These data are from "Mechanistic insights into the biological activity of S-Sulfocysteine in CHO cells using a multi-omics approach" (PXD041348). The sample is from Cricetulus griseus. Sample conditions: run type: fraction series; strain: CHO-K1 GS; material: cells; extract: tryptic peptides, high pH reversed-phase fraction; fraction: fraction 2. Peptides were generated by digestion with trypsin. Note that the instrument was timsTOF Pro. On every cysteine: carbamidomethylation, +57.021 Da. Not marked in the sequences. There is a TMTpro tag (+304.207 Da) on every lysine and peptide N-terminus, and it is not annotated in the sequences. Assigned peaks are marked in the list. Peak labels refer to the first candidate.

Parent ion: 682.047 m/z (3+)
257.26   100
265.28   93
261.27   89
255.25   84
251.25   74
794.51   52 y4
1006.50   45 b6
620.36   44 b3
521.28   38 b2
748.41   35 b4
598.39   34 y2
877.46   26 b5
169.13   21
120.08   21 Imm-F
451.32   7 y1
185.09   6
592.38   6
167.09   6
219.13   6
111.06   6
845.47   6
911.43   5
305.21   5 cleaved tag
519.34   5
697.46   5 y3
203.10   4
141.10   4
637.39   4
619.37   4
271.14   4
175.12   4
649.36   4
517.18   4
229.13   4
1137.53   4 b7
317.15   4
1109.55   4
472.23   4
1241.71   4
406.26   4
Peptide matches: {"SEVQEEMLPVFK": "firm"}
Calculated monoisotopic mass: 2043.1208 Da
Matched intensity: 36%
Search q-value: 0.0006
Measured neutral mass: 2043.119 Da